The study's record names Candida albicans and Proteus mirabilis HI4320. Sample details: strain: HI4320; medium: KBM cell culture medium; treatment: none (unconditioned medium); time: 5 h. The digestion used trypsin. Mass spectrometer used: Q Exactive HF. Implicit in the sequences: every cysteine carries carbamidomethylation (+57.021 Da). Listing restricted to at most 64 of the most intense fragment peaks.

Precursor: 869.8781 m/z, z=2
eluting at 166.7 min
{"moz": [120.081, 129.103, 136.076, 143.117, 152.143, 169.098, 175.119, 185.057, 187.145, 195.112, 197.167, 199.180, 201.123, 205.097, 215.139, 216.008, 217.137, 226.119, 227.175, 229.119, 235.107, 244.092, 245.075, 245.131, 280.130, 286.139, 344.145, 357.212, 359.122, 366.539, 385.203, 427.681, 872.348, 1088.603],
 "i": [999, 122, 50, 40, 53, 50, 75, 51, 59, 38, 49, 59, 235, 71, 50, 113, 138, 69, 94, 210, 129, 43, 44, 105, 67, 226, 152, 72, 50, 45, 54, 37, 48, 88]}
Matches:
1. DLGVEDENIMLDDFGG (0.90)
Modified residues: none
Elemental formula: C73H111N17O30S
Theoretical neutral mass: 1737.7403 Da
Precursor mass error: +0.7 ppm
Matched intensity: 65%
Backbone bonds with an ion: 5 of 15
Neutral mass: 1737.742 Da
Order not shown by the fragments: D1-L2, E5-N8, I9-D13, F14-G16
Peak identities:
- Imm-F, 120.081
- a2, 201.123
- FG internal, 205.097
- IM-28 internal, 217.137
- b2, 229.119
- EN internal, 244.092
- ED internal, 245.075
- IM internal, 245.131
- y3, 280.130
- b3, 286.139
- VED internal, 344.145
- a4, 357.212
- b4, 385.203
- b8, 872.348